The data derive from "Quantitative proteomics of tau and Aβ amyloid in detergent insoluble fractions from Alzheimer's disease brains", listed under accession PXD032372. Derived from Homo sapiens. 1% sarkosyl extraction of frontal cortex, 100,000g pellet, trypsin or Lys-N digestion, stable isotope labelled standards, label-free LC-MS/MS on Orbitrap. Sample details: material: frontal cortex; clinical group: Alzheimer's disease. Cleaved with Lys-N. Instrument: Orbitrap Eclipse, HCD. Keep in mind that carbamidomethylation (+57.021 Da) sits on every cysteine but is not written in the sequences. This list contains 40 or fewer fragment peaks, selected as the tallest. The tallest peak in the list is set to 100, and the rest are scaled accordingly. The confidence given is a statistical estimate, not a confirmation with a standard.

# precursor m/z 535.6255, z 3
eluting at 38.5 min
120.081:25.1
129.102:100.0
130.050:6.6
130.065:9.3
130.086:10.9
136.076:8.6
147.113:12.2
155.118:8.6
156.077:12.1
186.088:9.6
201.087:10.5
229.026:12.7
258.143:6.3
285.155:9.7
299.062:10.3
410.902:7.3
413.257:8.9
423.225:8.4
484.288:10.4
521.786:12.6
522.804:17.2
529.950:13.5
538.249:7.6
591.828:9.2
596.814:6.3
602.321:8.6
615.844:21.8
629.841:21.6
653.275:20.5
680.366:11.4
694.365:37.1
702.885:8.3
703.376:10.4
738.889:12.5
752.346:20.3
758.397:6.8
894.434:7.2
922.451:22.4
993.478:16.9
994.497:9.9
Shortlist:
#1 KANVAKAGLVDDFEK	0.99
PTMs: none; Molecular formula: C71H117N19O23; Calculated mass: 1603.8570 Da; Matched intensity: 63%; Cleavages seen: 11 of 14; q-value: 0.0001; Species: Homo sapiens; Order not fixed by the main ion series: N3-V4, G8-L9, F13-E14
Labelled peaks:
y1	147.113
y3	423.225
y4	538.249
y5	653.275
y6	752.346
y8	922.451
y9	993.478
y11²⁺	596.814
y13²⁺	703.376
y14²⁺	738.889
b5	484.288
b12²⁺	591.828
y1-H2O	129.102
y1-NH3	130.086
y2-H2O	258.143
y13-H2O²⁺	694.365
p-NH3³⁺	529.950
int AN	186.088
int ANV	285.155
imm F	120.081